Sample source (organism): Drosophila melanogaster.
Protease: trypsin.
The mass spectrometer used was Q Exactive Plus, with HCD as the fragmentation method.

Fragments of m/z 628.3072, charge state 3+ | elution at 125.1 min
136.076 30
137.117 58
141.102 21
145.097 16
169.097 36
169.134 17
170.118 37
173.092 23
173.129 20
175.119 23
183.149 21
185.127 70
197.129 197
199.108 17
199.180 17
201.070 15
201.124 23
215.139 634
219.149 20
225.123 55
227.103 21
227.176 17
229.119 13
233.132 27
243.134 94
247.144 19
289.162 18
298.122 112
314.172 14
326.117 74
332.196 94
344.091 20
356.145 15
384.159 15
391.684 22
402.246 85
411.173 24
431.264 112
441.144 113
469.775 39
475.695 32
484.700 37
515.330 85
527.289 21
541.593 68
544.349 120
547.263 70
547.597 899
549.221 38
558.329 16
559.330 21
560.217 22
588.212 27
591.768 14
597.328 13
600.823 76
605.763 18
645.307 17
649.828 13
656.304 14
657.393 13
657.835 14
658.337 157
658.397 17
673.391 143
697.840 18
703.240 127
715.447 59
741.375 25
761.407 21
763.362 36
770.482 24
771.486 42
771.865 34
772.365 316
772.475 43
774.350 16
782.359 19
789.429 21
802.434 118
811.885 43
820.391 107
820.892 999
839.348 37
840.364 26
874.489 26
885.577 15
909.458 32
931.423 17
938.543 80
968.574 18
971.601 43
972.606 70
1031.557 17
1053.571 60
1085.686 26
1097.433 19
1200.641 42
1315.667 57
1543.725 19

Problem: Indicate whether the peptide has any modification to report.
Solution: Yes: N-ethylmaleimide on C4, a heavy SILAC label on K8 and a heavy SILAC label on R14.

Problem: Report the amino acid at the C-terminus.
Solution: R, that is, arginine.

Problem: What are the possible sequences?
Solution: EIPC(nem)DFDK(+8)EELVFR(+10)
Confidence in the match: 99%

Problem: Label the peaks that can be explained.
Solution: {"185.127": "y1+", "215.139": "a2+", "219.149": "int VF-CO", "225.123": "b2-H2O+", "243.134": "b2+", "247.144": "int VF", "298.122": "int PC(nem)-CO", "326.117": "int PC(nem)", "332.196": "y2+", "344.091": "int C(nem)D", "431.264": "y3+", "441.144": "int PC(nem)D", "469.775": "y7++", "527.289": "y8++", "544.349": "y4+", "547.597": "y12+++", "588.212": "int PC(nem)DF", "600.823": "y9++", "605.763": "b9++", "649.828": "y10-NH3++", "658.337": "y10++", "673.391": "y5+", "703.240": "int PC(nem)DFD", "763.362": "y11-H2O++", "772.365": "y11++", "802.434": "y6+", "811.885": "y12-H2O++", "820.892": "y12++", "839.348": "int PC(nem)DFDK(+8)", "938.543": "y7+", "1053.571": "y8+", "1200.641": "y9+", "1315.667": "y10+", "1543.725": "y11+"}